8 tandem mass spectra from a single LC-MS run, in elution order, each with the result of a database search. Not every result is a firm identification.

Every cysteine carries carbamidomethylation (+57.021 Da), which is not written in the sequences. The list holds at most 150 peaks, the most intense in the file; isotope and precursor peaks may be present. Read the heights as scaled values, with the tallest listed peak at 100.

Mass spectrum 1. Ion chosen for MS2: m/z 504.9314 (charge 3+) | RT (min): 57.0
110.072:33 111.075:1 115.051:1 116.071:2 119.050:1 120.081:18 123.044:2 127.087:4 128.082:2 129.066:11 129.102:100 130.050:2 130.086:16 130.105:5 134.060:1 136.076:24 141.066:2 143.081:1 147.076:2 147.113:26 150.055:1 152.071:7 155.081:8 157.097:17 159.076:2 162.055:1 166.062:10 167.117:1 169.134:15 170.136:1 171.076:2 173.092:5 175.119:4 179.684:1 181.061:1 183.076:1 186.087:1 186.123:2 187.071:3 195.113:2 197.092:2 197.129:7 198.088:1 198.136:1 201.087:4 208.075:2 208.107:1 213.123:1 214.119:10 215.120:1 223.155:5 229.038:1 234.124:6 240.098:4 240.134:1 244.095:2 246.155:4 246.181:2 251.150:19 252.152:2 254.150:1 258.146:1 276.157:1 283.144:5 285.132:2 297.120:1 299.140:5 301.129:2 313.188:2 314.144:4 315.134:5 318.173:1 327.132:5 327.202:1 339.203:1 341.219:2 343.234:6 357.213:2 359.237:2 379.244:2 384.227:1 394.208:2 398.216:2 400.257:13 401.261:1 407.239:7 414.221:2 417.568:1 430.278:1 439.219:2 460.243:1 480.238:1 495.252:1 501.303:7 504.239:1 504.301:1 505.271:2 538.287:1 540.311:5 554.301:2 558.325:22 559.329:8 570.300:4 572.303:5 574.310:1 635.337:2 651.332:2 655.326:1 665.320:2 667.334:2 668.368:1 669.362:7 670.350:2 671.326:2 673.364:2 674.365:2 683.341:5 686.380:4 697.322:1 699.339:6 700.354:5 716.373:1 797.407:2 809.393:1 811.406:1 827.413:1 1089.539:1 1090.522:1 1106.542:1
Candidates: no peptide assigned

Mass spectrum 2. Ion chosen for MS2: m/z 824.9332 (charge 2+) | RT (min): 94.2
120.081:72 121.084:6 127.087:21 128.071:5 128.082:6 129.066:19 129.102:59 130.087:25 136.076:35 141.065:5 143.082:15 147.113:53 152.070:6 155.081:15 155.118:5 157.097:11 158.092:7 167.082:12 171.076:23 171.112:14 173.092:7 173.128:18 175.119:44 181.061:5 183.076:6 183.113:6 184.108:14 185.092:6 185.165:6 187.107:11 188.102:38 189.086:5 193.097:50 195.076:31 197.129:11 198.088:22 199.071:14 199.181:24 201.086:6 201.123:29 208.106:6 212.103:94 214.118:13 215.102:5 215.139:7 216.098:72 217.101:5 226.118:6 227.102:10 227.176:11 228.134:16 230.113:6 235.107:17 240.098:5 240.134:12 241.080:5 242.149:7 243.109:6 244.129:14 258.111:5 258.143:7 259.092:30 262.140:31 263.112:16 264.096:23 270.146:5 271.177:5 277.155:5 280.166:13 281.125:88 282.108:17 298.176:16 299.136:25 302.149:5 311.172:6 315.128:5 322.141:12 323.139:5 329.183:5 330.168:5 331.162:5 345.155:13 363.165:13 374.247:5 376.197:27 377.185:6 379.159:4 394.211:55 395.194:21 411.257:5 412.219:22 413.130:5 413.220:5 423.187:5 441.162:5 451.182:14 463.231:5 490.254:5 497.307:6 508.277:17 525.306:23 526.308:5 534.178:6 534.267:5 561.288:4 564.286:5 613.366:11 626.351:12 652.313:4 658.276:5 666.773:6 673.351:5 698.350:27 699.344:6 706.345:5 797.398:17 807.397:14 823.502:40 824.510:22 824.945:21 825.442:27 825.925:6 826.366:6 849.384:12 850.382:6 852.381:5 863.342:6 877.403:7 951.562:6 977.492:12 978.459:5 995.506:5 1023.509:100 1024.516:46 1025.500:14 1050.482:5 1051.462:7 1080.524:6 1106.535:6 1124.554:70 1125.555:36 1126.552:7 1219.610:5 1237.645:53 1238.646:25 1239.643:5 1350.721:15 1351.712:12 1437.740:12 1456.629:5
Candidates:
* NPSLLTPEVHAS(fo)LDK | 85%
* other | 15%
Monoisotopic mass: 1647.8468 Da; Residues the ladder does not order: N1-P2, P7-V9, S12-L13
Fragment ions:
147.113 y1
262.140 y2
490.254 y4
561.288 y5
698.350 y6
1023.509 y9
1124.554 y10
1237.645 y11
1350.721 y12
212.103 b2
299.136 b3
412.219 b4
525.306 b5
626.351 b6
129.102 y1-H2O
130.087 y1-NH3
244.129 y2-H2O
195.076 b2-NH3
281.125 b3-H2O
282.108 b3-NH3
394.211 b4-H2O
395.194 b4-NH3
508.277 b5-NH3
184.108 a2
497.307 a5
157.097 int. PS-CO
167.082 int. PS-H2O
173.128 int. SL-CO
183.113 int. SL-H2O
185.092 int. PS
197.129 int. LT-H2O
199.181 int. LL-CO
201.123 int. SL
215.139 int. LT
227.102 int. PE
227.176 int. LL
280.166 int. PSL-H2O
298.176 int. PSL
411.257 int. PSLL
463.231 int. PEVH
534.267 int. PEVHA
413.220 b4 isotope
526.308 b5 isotope
1024.516 y9 isotope
1125.555 y10 isotope
1126.552 y10 2nd isotope
1238.646 y11 isotope
1239.643 y11 2nd isotope

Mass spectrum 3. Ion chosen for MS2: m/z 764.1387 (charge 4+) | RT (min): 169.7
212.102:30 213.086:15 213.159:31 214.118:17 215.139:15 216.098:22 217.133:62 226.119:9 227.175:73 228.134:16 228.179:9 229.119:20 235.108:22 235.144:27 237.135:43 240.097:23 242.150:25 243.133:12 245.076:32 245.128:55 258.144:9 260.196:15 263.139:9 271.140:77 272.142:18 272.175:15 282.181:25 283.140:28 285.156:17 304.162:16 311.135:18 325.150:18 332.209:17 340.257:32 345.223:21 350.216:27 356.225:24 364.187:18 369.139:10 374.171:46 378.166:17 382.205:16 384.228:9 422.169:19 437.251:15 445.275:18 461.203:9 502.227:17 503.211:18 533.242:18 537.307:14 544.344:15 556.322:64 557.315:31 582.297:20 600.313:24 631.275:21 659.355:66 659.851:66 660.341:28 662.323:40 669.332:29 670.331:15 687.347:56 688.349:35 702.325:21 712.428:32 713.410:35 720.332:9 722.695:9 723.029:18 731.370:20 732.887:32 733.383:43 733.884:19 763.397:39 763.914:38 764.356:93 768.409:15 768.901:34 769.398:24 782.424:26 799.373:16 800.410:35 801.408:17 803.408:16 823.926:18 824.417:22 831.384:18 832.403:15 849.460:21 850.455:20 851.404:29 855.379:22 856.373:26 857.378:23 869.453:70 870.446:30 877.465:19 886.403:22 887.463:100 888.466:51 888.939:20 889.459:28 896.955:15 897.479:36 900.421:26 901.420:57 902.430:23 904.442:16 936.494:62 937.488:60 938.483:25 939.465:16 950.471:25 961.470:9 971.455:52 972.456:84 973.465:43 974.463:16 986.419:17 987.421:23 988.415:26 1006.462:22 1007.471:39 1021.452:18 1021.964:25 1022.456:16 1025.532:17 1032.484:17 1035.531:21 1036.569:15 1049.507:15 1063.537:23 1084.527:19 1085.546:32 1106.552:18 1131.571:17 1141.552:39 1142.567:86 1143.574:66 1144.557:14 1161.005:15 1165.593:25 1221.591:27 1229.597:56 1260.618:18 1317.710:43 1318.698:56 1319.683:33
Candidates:
* HVISYSLSPFEQQAFPNAVSHGVPNVAR as its M+2 isotope | 40%
* HVISYSLSPFEQQ(deam)AFPNAVSHGVPNVAR as its M+1 isotope | 25%
* HVISYSLSPFEQ(deam)QAFPNAVSHGVPNVAR as its M+1 isotope | 20%
* HVISYSLSPFEQQAFPN(deam)AVSHGVPNVAR as its M+1 isotope | 5%
Deamidation and a 13C precursor both add about 1 Da.
Protein match: Cytochrome b-c1 complex subunit 8 (LOC100231893, H0YPJ5); Residues: 13-40
Fragment ions (first sequence):
345.223 y3
556.322 y5
849.460 y8
936.494 y9
1317.710 y13
659.355 y13++
732.887 y14++
768.409 y15++
237.135 b2
350.216 b3
437.251 b4
600.313 b5
687.347 b6
887.463 b8
1131.571 b10
1260.618 b11
823.926 y16-NH3++
1025.532 y19-H2O++
332.209 b3-H2O
582.297 b5-H2O
669.332 b6-H2O
782.424 b7-H2O
869.453 b8-H2O
1049.507 b19-H2O++
258.144 int. AVS
283.140 int. PNA
285.156 int. NAV
364.187 int. ISY
374.171 int. PFE
382.205 int. PNAV
461.203 int. SPFE
502.227 int. PFEQ
659.851 y13++ isotope
670.331 b6-H2O isotope
688.349 b6 isotope
733.383 y14++ isotope
733.884 y14++ 2nd isotope
888.466 b8 isotope

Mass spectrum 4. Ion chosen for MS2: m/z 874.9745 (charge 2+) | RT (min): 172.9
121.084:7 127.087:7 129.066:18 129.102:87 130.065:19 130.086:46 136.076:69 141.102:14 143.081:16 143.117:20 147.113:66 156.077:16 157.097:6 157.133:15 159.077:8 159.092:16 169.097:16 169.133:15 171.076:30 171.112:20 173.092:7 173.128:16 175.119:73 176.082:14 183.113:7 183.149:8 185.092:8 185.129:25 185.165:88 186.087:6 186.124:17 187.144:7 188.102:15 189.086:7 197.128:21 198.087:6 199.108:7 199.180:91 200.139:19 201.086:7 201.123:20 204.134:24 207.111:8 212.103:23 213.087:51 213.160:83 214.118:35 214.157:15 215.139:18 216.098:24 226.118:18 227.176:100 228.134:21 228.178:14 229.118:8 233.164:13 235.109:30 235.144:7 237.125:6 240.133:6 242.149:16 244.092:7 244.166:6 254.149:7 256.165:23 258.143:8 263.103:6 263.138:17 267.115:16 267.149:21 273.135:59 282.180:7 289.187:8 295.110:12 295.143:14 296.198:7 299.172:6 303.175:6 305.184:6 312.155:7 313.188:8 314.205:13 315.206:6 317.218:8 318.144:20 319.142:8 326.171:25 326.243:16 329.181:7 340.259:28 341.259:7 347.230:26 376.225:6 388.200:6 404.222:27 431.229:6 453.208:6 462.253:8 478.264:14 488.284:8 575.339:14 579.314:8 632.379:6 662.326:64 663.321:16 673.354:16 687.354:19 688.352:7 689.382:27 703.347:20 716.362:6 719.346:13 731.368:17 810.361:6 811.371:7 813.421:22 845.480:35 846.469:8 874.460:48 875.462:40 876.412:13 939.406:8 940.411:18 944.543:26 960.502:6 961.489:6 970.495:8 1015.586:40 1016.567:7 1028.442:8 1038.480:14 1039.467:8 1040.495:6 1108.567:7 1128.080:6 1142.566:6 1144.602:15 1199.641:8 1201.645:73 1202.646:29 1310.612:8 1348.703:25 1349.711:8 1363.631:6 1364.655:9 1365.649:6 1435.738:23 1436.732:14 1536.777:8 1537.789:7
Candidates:
* VLTSFGEAVK(fo)NLDSIK | 90%
Monoisotopic mass: 1747.9356 Da; Residues the ladder does not order: V1-L2, S14-I15
Fragment ions:
147.113 y1
347.230 y3
462.253 y4
575.339 y5
689.382 y6
845.480 y7
944.543 y8
1015.586 y9
1144.602 y10
1201.645 y11
1348.703 y12
1435.738 y13
1536.777 y14
213.160 b2
314.205 b3
129.102 y1-H2O
130.086 y1-NH3
296.198 b3-H2O
716.362 b7-H2O
185.165 a2
315.206 b3 isotope
1202.646 y11 isotope
1349.711 y12 isotope
1436.732 y13 isotope
1537.789 y14 isotope

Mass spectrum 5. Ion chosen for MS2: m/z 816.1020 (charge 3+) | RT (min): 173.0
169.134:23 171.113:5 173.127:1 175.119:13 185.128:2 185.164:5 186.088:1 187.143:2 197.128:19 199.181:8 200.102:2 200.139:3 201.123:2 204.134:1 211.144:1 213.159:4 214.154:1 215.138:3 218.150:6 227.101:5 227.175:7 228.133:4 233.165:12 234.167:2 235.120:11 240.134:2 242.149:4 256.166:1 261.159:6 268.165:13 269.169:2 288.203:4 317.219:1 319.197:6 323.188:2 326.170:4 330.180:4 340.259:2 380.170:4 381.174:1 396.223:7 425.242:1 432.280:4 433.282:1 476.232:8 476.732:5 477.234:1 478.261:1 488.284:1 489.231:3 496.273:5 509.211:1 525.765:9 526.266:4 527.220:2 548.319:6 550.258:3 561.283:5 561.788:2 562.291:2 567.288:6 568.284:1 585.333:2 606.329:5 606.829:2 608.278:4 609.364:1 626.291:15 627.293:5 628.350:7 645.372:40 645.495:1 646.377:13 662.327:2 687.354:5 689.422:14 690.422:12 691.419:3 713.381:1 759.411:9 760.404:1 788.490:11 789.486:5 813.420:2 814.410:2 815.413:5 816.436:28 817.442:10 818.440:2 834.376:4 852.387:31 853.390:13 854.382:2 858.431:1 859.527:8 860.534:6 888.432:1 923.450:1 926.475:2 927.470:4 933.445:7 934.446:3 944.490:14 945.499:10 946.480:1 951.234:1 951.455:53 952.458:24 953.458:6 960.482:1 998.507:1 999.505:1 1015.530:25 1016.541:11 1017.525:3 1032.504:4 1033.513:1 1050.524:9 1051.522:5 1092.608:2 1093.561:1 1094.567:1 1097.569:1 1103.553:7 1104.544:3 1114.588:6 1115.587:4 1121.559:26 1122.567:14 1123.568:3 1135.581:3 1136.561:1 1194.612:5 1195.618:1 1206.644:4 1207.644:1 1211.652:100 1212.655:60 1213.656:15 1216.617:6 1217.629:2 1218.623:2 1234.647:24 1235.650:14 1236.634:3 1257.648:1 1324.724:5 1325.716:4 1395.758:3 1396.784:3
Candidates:
* HPYEVPEVVALPVAQGNPPYLR as its M+1 isotope | 99%
Monoisotopic mass: 2444.2852 Da; Protein match: CutA divalent cation tolerance homolog (A0A674GI39); Residues: 132-153; Residues the ladder does not order: H1-P2, Y3-E4, P6-E7, Q15-G16, P19-Y20
Fragment ions:
175.119 y1
288.203 y2
548.319 y4
645.372 y5
323.188 y5++
759.411 y6
944.490 y8
1015.530 y9
1114.588 y10
1211.652 y11
606.329 y11++
1324.724 y12
235.120 b2
527.220 b4
626.291 b5
852.387 b7
951.455 b8
476.232 b8++
1050.524 b9
525.765 b9++
1121.559 b10
561.283 b10++
1234.647 b11
628.350 y5-NH3
927.470 y8-NH3
998.507 y9-NH3
1097.569 y10-NH3
380.170 b3-H2O
509.211 b4-H2O
608.278 b5-H2O
834.376 b7-H2O
933.445 b8-H2O
1032.504 b9-H2O
1103.553 b10-H2O
1093.561 a10
1206.644 a11
169.134 int. VP-CO
171.113 int. VA
185.128 int. AL
186.088 int. QG
197.128 int. VP
200.102 int. AQ
211.144 int. LP
227.101 int. PE
268.165 int. PVA
326.170 int. EVP
396.223 int. PVAQ
489.231 int. PYEV
496.273 int. PEVVA
567.288 int. PVAQGN
609.364 int. PEVVAL
269.169 int. PVA isotope
381.174 b3-H2O isotope
476.732 b8++ isotope
477.234 b8++ 2nd isotope
526.266 b9++ isotope
561.788 b10++ isotope
562.291 b10++ 2nd isotope
606.829 y11++ isotope
627.293 b5 isotope
646.377 y5 isotope
853.390 b7 isotope
934.446 b8-H2O isotope
945.499 y8 isotope
952.458 b8 isotope
953.458 b8 2nd isotope
999.505 y9-NH3 isotope
1016.541 y9 isotope
1033.513 b9-H2O isotope
1051.522 b9 isotope
1094.567 a10 isotope
1115.587 y10 isotope
1122.567 b10 isotope
1123.568 b10 2nd isotope
1207.644 a11 isotope
1212.655 y11 isotope
1213.656 y11 2nd isotope
1235.650 b11 isotope
1325.716 y12 isotope

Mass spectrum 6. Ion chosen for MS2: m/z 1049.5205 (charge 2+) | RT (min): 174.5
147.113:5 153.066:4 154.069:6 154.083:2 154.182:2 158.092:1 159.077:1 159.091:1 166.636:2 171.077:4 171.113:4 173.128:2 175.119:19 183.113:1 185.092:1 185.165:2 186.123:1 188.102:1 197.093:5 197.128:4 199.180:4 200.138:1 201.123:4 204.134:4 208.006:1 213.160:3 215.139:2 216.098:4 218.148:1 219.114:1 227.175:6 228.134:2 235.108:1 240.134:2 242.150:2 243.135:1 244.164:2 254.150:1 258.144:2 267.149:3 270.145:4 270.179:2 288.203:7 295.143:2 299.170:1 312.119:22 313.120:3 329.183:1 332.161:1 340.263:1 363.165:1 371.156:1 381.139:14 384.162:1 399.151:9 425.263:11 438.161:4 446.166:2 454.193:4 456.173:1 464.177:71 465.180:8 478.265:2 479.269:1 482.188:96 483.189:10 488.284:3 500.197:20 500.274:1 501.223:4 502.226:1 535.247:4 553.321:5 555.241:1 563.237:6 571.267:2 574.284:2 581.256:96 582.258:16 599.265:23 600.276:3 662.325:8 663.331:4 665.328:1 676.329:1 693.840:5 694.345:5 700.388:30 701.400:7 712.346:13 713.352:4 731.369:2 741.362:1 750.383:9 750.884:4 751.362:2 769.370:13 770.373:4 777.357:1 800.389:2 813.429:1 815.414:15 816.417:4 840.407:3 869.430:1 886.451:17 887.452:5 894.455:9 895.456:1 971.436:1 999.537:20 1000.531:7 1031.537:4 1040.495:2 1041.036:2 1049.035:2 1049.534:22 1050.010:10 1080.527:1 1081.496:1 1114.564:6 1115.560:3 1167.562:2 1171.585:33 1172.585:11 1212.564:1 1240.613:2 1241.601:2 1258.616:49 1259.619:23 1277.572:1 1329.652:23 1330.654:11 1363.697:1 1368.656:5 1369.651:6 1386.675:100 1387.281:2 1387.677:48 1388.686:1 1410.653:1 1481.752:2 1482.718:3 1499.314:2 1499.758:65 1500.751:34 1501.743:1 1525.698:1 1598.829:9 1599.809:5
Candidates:
* VN(-nh3)DSTVLGASGDLADFQHLR | 75%
* other | 25%
Fragment ions:
175.119 y1
288.203 y2
425.263 y3
553.321 y4
700.388 y5
815.414 y6
886.451 y7
999.537 y8
1114.564 y9
1171.585 y10
1258.616 y11
1329.652 y12
665.328 y12++
1386.675 y13
693.840 y13++
1499.758 y14
750.383 y14++
1598.829 y15
197.093 b2
312.119 b3
399.151 b4
500.197 b5
599.265 b6
712.346 b7
769.370 b8
840.407 b9
1212.564 b13
158.092 y1-NH3
869.430 y7-NH3
1240.613 y11-H2O
1368.656 y13-H2O
1369.651 y13-NH3
1481.752 y14-H2O
381.139 b4-H2O
482.188 b5-H2O
581.256 b6-H2O
694.345 b7-H2O
751.362 b8-H2O
371.156 a4
571.267 a6
159.077 int. AS
171.113 int. LG
173.128 int. TV-CO
183.113 int. TV-H2O
185.165 int. VL-CO
201.123 int. TV
213.160 int. VL
216.098 int. GAS
242.150 int. LGA
270.179 int. VLG
329.183 int. LGAS
313.120 b3 isotope
483.189 b5-H2O isotope
582.258 b6-H2O isotope
713.352 b7 isotope
750.884 y14++ isotope
770.373 b8 isotope
816.417 y6 isotope
887.452 y7 isotope
1115.560 y9 isotope
1172.585 y10 isotope
1259.619 y11 isotope
1330.654 y12 isotope
1387.677 y13 isotope
1388.686 y13 2nd isotope
1500.751 y14 isotope
1501.743 y14 2nd isotope

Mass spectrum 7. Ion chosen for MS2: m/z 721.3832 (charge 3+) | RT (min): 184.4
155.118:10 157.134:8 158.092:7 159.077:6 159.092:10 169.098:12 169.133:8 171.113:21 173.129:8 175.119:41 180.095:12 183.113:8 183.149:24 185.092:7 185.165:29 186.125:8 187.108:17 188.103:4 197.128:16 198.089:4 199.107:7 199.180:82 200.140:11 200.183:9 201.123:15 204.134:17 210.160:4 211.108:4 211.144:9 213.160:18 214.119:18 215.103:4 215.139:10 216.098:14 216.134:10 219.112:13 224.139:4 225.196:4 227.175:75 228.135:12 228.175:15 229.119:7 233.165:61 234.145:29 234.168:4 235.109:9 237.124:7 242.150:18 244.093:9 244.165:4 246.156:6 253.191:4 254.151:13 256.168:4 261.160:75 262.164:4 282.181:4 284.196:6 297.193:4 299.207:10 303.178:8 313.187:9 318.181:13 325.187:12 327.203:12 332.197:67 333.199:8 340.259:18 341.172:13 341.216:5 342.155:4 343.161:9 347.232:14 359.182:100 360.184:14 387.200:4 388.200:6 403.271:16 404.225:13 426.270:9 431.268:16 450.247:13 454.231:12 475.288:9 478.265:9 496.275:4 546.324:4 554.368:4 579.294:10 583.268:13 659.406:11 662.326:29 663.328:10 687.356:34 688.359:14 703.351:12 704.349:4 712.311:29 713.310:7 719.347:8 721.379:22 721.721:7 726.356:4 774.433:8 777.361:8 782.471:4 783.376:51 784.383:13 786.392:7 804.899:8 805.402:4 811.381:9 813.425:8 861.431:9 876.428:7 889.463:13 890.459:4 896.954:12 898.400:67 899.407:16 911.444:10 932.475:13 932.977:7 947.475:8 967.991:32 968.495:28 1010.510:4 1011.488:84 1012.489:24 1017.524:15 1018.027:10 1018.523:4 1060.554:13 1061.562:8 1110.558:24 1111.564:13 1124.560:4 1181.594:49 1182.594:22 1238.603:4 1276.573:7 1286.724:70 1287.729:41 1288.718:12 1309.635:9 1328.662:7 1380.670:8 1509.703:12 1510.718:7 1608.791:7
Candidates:
* KVAAALVEAANNVDDLAGALSK, carrying a sodium ion in place of a proton (+21.982 Da) at an undetermined site | 40%
* other | 60%
Fragment ions:
234.145 y2
347.232 y3
475.288 y5
546.324 y6
659.406 y7
774.433 y8
911.444 y9
1010.510 y10
1124.560 y11
1238.603 y12
1309.635 y13
1380.670 y14
1509.703 y15
1608.791 y16
804.899 y16++
861.431 y17++
896.954 y18++
932.475 y19++
967.991 y20++
1017.524 y21++
228.175 b2
299.207 b3
554.368 b6
782.471 b8
216.134 y2-H2O
201.123 y4-NH3++
210.160 b2-H2O
211.144 b2-NH3
282.181 b3-NH3
805.402 y16++ isotope
932.977 y19++ isotope
968.495 y20++ isotope
1018.027 y21++ isotope
1018.523 y21++ 2nd isotope
1510.718 y15 isotope

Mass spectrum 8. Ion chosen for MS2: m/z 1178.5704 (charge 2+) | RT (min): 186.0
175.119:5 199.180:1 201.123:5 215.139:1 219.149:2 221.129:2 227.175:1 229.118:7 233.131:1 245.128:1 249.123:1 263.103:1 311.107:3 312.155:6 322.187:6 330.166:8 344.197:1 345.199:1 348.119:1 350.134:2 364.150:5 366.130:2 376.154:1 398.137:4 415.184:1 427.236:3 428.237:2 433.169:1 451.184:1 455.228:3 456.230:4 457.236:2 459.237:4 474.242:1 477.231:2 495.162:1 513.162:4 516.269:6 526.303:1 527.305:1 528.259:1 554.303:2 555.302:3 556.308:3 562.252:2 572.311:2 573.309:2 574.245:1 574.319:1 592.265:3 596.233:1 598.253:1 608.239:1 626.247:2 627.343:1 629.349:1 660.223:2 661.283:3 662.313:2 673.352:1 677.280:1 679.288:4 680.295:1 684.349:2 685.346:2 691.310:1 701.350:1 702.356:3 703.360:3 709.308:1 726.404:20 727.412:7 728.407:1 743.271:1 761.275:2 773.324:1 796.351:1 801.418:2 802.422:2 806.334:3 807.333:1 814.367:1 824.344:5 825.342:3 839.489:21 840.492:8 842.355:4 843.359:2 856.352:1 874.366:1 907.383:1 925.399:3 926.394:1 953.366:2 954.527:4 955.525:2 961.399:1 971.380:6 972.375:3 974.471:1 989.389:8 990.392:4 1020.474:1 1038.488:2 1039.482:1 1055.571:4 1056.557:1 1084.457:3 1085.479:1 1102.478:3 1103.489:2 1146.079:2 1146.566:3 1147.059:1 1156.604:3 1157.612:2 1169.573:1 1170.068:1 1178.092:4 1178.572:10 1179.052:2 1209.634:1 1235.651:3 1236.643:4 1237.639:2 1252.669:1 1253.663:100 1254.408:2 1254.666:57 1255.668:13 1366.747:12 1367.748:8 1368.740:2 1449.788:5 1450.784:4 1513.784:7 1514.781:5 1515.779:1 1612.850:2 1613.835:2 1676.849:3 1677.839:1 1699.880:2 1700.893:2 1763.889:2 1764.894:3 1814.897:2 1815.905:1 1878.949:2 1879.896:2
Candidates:
* DLTFDSYM(ox)IPTTDLPLGHFR as its M+1 isotope | 99%
Monoisotopic mass: 2354.1253 Da; Protein match: Cytochrome c oxidase subunit 2 (COX2, Q27GW5); Residues: 114-133; Residues the ladder does not order: D1-L2, G17-H18
Fragment ions:
175.119 y1
322.187 y2
516.269 y4
629.349 y5
726.404 y6
839.489 y7
954.527 y8
1055.571 y9
1156.604 y10
1253.663 y11
627.343 y11++
1366.747 y12
1513.784 y13
1676.849 y14
1763.889 y15
229.118 b2
330.166 b3
477.231 b4
592.265 b5
679.288 b6
842.355 b7
989.389 b8
1102.478 b9
1235.651 y11-H2O
1236.643 y11-NH3
1449.788 y13-CH4SO
1612.850 y14-CH4SO
1699.880 y15-CH4SO
1814.897 y16-CH4SO
312.155 b3-H2O
574.245 b5-H2O
661.283 b6-H2O
824.344 b7-H2O
925.399 b8-CH4SO
971.380 b8-H2O
1084.457 b9-H2O
201.123 a2
814.367 a7
961.399 a8
1146.079 precursor-CH4SO++
215.139 int. LT
221.129 int. TF-CO
249.123 int. TF
263.103 int. FD
311.107 int. YM(ox)
348.119 int. DSY-H2O
350.134 int. FDS
364.150 int. TFD
366.130 int. DSY
398.137 int. SYM(ox)
415.184 int. PTTD
451.184 int. TFDS
513.162 int. DSYM(ox)
680.295 b6 isotope
727.412 y6 isotope
825.342 b7-H2O isotope
840.492 y7 isotope
843.359 b7 isotope
955.525 y8 isotope
972.375 b8-H2O isotope
990.392 b8 isotope
1103.489 b9 isotope
1157.612 y10 isotope
1237.639 y11-NH3 isotope
1254.666 y11 isotope
1255.668 y11 2nd isotope
1367.748 y12 isotope
1368.740 y12 2nd isotope
1450.784 y13-CH4SO isotope
1514.781 y13 isotope
1515.779 y13 2nd isotope
1677.839 y14 isotope
1700.893 y15-CH4SO isotope
1764.894 y15 isotope
1815.905 y16-CH4SO isotope

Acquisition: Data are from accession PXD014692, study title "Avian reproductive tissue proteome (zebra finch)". Organism of origin: Taeniopygia guttata. Experimental condition: run type: fraction series; extract: RIPA buffer protein extract, SDS-PAGE in-gel tryptic digest. For digestion, trypsin was used. Measured on Q Exactive (HCD).